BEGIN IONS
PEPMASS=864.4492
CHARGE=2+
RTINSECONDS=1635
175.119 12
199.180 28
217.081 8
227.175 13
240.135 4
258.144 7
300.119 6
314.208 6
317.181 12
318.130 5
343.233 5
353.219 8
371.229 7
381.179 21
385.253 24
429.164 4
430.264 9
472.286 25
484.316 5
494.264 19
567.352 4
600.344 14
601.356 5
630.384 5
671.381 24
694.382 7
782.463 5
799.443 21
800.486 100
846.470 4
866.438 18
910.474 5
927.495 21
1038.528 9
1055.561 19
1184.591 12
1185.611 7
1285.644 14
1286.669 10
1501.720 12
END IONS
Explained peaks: 175.12 [y1 +R], 385.25 [y3 +PL], 472.29 [y4 +S], 600.34 [y5 +Q], 671.38 [y6 +A], 799.44 [y7 +Q], 927.50 [y8 +Q], 1055.56 [y9 +Q], 1184.59 [y10 +E], 1285.64 [y11 +T], 1501.72 [y13 +SE], 227.18 [b2 +LL], 314.21 [b3 +S], 910.47 [y8-NH3], 1038.53 [y9-NH3], 199.18 [a2], 217.08 [internal SE], 300.12 [internal SET-H2O], 318.13 [internal SET]
Proposed peptide: LLSETEQQQAQSPLR [confident]
Calculated monoisotopic mass: 1726.8850 Da | Error: -0.7 ppm | Bonds covered: 12 of 14 | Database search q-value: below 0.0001 | Precursor neutral mass: 1726.884 Da

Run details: The peptides result from digestion with trypsin. For these measurements the instrument was Q Exactive and fragmentation was done by HCD.